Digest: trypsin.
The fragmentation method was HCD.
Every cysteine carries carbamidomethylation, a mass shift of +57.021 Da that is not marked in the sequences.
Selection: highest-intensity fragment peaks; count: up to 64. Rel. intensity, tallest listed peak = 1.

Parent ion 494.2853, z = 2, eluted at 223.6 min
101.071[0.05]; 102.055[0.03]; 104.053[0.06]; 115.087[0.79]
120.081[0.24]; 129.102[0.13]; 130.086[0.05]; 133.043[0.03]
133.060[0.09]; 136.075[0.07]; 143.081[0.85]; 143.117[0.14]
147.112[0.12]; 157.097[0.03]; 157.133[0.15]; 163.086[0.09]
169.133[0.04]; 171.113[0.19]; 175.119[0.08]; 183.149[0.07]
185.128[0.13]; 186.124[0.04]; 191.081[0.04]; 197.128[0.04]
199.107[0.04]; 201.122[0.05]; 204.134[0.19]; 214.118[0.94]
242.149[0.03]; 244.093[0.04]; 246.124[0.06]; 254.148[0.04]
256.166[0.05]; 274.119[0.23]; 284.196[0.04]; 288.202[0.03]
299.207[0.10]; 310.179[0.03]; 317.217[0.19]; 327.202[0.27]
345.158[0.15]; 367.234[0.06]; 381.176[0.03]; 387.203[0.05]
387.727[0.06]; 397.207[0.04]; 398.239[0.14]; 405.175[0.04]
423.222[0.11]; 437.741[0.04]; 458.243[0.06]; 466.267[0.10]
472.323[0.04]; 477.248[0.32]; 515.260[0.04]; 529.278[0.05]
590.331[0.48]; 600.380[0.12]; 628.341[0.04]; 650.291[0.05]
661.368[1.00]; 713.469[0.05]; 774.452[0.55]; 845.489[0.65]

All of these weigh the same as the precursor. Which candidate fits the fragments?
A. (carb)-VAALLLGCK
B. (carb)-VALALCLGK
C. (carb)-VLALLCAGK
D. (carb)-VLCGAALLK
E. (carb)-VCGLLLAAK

B.

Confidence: very high, 99%
What each peak is:
- a1, 115.087
- y1-H2O, 129.102
- y1-NH3, 130.086
- immonium C(cam), 133.043
- b1, 143.081
- internal LG-CO, 143.117
- y1, 147.112
- internal AL-CO, 157.133
- internal LG, 171.113
- internal AL, 185.128
- a2, 186.124
- y2, 204.134
- b2, 214.118
- internal ALA, 256.166
- internal LC, 274.119
- a3, 299.207
- y3, 317.217
- b3, 327.202
- internal ALC, 345.158
- internal LCL, 387.203
- y7^2, 387.727
- b4, 398.239
- internal LALC, 458.243
- y4, 477.248
- y5, 590.331
- y6, 661.368
- y7, 774.452
- y8, 845.489